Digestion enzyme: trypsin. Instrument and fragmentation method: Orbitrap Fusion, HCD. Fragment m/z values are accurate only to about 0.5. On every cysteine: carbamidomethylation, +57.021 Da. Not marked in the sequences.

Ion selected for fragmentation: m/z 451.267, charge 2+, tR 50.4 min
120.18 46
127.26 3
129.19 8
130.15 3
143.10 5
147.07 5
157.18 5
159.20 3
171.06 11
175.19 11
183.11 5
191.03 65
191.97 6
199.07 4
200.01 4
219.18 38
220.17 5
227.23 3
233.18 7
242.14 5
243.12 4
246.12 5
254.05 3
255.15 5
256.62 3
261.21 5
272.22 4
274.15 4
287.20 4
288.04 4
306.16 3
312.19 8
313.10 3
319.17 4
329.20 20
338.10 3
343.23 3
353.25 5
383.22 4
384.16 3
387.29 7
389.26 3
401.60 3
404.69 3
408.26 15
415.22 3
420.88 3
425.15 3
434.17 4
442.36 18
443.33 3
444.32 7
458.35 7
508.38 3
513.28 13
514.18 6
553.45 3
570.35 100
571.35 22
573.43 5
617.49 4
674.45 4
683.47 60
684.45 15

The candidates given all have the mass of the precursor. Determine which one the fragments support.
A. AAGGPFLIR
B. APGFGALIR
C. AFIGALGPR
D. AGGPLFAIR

Candidate C.

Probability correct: 99%
Assigned peaks:
  120.18 imm. F
  157.18 y_1-H2O
  175.19 y_1
  191.03 a_2
  219.18 b_2
  255.15 y_2-NH3
  272.22 y_2
  312.19 y_3-NH3
  329.20 y_3
  389.26 b_4
  513.28 y_5
  514.18 y_5 M+1
  570.35 y_6
  571.35 y_6 M+1
  573.43 b_6
  683.47 y_7
  684.45 y_7 M+1